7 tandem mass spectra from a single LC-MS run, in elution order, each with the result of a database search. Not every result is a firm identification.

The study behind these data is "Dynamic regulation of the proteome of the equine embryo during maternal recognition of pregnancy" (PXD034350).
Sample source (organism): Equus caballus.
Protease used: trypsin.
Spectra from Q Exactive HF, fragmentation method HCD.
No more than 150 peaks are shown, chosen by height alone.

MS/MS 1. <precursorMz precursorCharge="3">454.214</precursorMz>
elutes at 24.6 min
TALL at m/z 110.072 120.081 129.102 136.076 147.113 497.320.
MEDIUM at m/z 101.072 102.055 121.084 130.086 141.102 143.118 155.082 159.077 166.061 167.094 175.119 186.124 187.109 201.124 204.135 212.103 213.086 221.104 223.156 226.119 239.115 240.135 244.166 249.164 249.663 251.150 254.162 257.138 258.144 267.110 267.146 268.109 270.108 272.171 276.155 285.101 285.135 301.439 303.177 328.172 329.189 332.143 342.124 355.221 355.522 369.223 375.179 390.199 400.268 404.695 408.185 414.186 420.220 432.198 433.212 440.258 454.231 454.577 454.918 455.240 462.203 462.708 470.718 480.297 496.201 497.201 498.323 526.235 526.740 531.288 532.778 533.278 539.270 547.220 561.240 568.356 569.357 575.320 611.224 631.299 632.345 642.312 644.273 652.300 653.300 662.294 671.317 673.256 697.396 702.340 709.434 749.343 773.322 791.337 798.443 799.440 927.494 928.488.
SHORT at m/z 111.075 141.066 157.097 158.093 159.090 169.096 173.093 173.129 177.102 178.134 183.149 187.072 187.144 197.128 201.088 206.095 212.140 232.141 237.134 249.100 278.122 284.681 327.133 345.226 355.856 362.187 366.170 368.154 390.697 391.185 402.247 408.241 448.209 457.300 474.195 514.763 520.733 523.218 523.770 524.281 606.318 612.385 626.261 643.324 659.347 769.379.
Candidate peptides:
1. HLE(cam)FSHDQYK (about even, 60%)
2. HLEFSH(cam)DQYK (less likely, 5%)
The fragments leave the site open.
Interpreted peaks (best match): Q immonium = 101.07, H immonium = 110.07, H immonium+i = 111.08, F immonium = 120.08, F immonium+i = 121.08, y1-H2O = 129.10, y1-NH3 = 130.09, Y immonium = 136.08, y1 = 147.11, a2 = 223.16, b2 = 251.15, b6^2 = 404.70, precursor-H2O^3 = 448.21, b7^2 = 462.20, b7^2+i = 462.71, b8^2 = 526.24, b8^2+i = 526.74, a5 = 643.32, b5-H2O = 653.30, b5 = 671.32

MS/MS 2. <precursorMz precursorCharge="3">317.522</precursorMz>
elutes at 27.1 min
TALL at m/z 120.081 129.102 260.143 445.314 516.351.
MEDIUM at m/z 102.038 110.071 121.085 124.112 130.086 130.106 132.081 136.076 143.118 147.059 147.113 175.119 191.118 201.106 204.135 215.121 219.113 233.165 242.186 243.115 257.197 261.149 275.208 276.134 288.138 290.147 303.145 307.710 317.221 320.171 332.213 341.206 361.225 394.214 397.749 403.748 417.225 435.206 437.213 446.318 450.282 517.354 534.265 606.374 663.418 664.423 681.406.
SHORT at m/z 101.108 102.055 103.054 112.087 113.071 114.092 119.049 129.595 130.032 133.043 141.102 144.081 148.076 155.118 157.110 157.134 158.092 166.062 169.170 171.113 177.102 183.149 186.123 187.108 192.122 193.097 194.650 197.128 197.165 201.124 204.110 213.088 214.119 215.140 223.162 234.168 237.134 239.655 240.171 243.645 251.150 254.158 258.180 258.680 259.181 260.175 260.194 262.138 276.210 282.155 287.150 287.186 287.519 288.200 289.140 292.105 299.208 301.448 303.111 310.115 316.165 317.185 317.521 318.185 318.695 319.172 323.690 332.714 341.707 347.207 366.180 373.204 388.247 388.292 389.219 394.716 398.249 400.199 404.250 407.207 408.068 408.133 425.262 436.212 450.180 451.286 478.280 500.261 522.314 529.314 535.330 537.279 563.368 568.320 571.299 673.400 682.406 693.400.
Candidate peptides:
1. (carb)-MIFAGIKK (more likely than not, 80%)
Interpreted peaks: K immonium = 101.11, F immonium = 120.08, F immonium+i = 121.09, y1-H2O = 129.10, y2-NH3^2 = 129.60, y1-NH3 = 130.09, int(GI-CO) = 143.12, a1 = 147.06, y1 = 147.11, int(GI) = 171.11, int(FA-CO) = 191.12, int(FA-CO)+i = 192.12, y3^2 = 194.65, int(FA) = 219.11, y4^2 = 223.16, int(IK) = 242.19, y2-H2O = 257.20, y2-NH3 = 258.18, y2-NH3+i = 259.18, a2 = 260.14, y2 = 275.21, int(FAG) = 276.13, y2+i = 276.21, b2 = 288.14, b2+i = 289.14, int(GIK) = 299.21, precursor^3 = 317.52, y6^2 = 332.21, y6^2+i = 332.71, y3 = 388.29, int(IFAG) = 389.22, b7-NH3^2 = 394.21, b7-NH3^2+i = 394.72, a3 = 407.21, b3 = 435.21, b3+i = 436.21, y4 = 445.31, y4+i = 446.32, y5 = 516.35, y5+i = 517.35, y6 = 663.42, y6+i = 664.42

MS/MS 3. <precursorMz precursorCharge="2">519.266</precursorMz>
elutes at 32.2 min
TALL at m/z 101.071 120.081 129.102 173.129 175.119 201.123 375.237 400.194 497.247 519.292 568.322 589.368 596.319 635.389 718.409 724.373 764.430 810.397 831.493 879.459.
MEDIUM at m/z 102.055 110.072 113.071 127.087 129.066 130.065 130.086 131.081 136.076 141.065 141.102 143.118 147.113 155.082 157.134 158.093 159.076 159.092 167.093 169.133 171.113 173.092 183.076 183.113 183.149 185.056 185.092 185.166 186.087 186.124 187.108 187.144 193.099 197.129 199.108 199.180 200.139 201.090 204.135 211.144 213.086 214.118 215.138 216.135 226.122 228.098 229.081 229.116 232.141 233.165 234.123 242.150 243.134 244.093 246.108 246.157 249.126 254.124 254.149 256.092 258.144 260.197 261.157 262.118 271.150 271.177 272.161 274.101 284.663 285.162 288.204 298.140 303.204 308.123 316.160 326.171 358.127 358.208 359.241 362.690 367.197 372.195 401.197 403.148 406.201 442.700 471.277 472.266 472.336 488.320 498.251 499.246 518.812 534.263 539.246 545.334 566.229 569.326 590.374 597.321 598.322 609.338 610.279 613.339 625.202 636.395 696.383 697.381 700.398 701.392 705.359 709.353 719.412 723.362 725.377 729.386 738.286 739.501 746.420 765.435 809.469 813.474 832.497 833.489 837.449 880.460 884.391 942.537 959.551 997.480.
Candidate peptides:
1. (cam)-TDEYLLAR (highly likely, 85%)
Bonds covered: 6 of 7
Order not shown by the fragments: Y4-L5
Interpreted peaks: E immonium = 102.06, a1 = 131.08, Y immonium = 136.08, y1-NH3 = 158.09, b1 = 159.08, y1 = 175.12, a2 = 246.11, y2 = 246.16, b2-H2O = 256.09, b2 = 274.10, y3 = 359.24, b3 = 403.15, y5 = 635.39, y5+i = 636.40, y6-H2O = 746.42, y6 = 764.43, y6+i = 765.44, y7 = 879.46, y7+i = 880.46

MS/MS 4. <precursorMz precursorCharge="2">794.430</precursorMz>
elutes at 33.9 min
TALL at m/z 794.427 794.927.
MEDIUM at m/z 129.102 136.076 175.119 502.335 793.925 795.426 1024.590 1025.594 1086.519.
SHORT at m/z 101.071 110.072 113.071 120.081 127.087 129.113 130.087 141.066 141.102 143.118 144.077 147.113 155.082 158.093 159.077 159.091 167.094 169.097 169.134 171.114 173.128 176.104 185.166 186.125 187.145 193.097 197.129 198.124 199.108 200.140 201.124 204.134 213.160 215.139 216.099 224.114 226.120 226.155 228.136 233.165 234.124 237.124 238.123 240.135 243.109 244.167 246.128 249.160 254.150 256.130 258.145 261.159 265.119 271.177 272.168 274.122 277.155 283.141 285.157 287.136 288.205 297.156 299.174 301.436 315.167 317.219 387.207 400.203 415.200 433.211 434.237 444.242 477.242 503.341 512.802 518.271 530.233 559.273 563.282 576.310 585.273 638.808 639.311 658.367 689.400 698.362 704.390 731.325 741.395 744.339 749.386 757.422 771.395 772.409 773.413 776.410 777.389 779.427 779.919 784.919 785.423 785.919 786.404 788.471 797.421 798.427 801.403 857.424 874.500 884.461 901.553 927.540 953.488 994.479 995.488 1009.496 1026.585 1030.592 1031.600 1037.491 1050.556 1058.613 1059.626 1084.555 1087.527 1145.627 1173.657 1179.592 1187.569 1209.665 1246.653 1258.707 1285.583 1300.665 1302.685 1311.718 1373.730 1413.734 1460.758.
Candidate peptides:
1. (cam)-SNRDALGISDTLIR (about even, 40%)
2. SNRD(cam)ALGISDTLIR (less likely, 15%)
The fragments leave the site open.
Interpreted peaks (best match): R immonium = 129.11, y1-NH3 = 158.09, y1 = 175.12, int(GIS-H2O) = 240.14, int(GIS) = 258.15, y2-NH3 = 271.18, y2 = 288.21, a3 = 387.21, b9-H2O^2 = 477.24, y4 = 502.34, y4+i = 503.34, b4 = 530.23, b13-H2O^2 = 698.36, y6 = 704.39, precursor-H2O^2 = 785.42, precursor-NH3^2 = 785.92, precursor^2 = 794.43, precursor^2+i = 794.93, precursor^2+2i = 795.43, y8 = 874.50, b8 = 884.46, b9-H2O = 953.49, y10 = 1058.61, y10+i = 1059.63, b10 = 1086.52, b10+i = 1087.53, y11 = 1173.66, b11 = 1187.57, b13 = 1413.73

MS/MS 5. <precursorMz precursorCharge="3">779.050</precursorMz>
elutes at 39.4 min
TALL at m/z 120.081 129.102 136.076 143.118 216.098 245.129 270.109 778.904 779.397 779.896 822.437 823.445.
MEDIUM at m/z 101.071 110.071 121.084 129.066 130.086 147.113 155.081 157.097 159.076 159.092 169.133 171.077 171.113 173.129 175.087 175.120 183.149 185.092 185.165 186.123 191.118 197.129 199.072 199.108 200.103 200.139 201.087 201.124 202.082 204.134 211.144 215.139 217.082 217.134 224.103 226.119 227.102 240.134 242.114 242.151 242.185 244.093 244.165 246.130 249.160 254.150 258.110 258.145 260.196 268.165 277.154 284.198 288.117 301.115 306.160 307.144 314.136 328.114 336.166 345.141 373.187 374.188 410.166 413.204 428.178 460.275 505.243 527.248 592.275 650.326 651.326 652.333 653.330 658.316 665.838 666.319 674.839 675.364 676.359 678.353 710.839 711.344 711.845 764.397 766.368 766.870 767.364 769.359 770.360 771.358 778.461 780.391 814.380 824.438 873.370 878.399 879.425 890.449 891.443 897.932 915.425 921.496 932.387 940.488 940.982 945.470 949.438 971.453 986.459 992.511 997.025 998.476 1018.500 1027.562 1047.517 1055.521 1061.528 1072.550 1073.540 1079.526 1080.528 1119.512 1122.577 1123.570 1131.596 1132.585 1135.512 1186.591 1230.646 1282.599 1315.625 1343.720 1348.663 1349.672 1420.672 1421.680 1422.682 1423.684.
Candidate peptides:
1. AVLQEN(deam)GC(cam)LPESNVFSQAELK at M+1 (highly likely, 85%)
Bonds covered: 11 of 20
Order not shown by the fragments: A1-V2, Q4-C8, P10-E11, S12-N13, S16-Q17, A18-E19
Interpreted peaks: Q immonium = 101.07, F immonium = 120.08, F immonium+i = 121.08, y1-H2O = 129.10, y1-NH3 = 130.09, a2 = 143.12, y1 = 147.11, b2 = 171.11, y2-H2O = 242.19, y2 = 260.20, b3 = 284.20, int(PES) = 314.14, int(PESN) = 428.18, y4 = 460.28, int(PESNV) = 527.25, y12-H2O^2 = 665.84, y12-NH3^2 = 666.32, y12^2 = 674.84, y6 = 675.36, y7 = 822.44, y7+i = 823.45, b8 = 873.37, y8 = 921.50, b9 = 986.46, y9-NH3 = 1018.50, y10 = 1122.58, y10+i = 1123.57, y12 = 1348.66, y12+i = 1349.67

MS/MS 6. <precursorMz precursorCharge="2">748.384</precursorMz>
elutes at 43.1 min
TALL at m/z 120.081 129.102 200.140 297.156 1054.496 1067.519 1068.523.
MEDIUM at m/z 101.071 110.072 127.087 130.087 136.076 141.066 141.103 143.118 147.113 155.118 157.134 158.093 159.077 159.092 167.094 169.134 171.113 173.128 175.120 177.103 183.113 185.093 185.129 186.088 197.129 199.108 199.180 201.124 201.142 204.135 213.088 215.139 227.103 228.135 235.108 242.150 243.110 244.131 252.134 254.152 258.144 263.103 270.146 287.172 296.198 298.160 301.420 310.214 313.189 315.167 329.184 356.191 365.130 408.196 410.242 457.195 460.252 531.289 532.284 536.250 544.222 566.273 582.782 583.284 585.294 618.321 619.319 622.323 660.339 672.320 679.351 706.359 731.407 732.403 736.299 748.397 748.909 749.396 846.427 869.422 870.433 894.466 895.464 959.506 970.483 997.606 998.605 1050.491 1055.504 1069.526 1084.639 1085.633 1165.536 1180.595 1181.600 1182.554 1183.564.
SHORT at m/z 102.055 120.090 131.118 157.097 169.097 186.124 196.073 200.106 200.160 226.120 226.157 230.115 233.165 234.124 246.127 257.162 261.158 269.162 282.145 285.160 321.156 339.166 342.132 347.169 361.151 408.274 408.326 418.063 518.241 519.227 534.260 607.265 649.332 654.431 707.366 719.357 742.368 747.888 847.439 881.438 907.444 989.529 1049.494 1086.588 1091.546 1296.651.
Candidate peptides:
1. LSIQC(cam)YLSALD(cam)R (highly likely, 90%)
Bonds covered: 10 of 11
Order not shown by the fragments: L1-S2
Interpreted peaks: Q immonium = 101.07, Y immonium = 136.08, y1-NH3 = 158.09, a2 = 173.13, y1 = 175.12, b2-H2O = 183.11, b2 = 201.12, b3-H2O = 296.20, int(SIQ) = 329.18, y2 = 347.17, y3 = 460.25, y4 = 531.29, y9-H2O^2 = 582.78, y9-H2O^2+i = 583.28, y5 = 618.32, y5+i = 619.32, y6 = 731.41, y7 = 894.47, y7+i = 895.46, y8 = 1054.50, y8+i = 1055.50, y9-NH3 = 1165.54, y9 = 1182.55, y9+i = 1183.56

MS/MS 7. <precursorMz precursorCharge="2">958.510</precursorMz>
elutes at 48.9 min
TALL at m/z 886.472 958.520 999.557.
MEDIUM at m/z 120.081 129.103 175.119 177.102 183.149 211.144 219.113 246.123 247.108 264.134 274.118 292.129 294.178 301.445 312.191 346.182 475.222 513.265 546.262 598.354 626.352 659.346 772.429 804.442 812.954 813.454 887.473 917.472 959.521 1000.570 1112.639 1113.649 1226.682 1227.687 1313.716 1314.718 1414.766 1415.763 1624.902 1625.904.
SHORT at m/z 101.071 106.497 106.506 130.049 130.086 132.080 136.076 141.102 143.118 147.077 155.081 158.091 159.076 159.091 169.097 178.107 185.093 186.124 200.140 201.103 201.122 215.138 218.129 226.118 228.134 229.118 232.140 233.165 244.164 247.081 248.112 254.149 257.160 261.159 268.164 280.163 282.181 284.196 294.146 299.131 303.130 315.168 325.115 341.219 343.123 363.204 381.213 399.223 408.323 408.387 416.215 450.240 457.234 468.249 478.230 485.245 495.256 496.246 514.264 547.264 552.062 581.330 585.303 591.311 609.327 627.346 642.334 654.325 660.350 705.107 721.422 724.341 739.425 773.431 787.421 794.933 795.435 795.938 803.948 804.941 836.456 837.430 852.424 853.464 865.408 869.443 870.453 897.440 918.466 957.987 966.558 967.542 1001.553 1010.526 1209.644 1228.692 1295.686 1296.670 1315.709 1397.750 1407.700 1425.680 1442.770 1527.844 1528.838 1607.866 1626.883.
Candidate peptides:
1. (cam)-FSPLTSNLINLLAENGR (more likely than not, 65%)
Interpreted peaks: F immonium = 120.08, y1-NH3 = 158.09, y1 = 175.12, a1 = 177.10, a1+i = 178.11, int(PL-CO) = 183.15, int(SP) = 185.09, int(NL-CO) = 200.14, int(PL) = 211.14, int(LT) = 215.14, int(NL) = 228.13, y2 = 232.14, a2 = 264.13, b2-H2O = 274.12, b2 = 292.13, int(TSN) = 303.13, int(PLT) = 312.19, int(SNL) = 315.17, int(NLI) = 341.22, y3 = 346.18, int(SPLT) = 399.22, int(LTSN) = 416.22, y4 = 475.22, int(PLTSN) = 513.27, int(PLTSN)+i = 514.26, y5 = 546.26, y5+i = 547.26, b5-H2O = 585.30, int(PLTSNL) = 626.35, y6 = 659.35, y6+i = 660.35, y7 = 772.43, y7+i = 773.43, y15-H2O^2 = 803.95, y15-NH3^2 = 804.44, y15-NH3^2+i = 804.94, y15^2 = 812.95, y15^2+i = 813.45, y8-NH3 = 869.44, y8-NH3+i = 870.45, y8 = 886.47, y8+i = 887.47, b8 = 917.47, precursor^2 = 958.52, y9 = 999.56, y9+i = 1000.57, y10 = 1112.64, y10+i = 1113.65, y11 = 1226.68, y11+i = 1227.69, y11+2i = 1228.69, y12 = 1313.72, y12+i = 1314.72, y13 = 1414.77, y13+i = 1415.76, y14 = 1527.84, y14+i = 1528.84, y15-NH3 = 1607.87, y15 = 1624.90, y15+i = 1625.90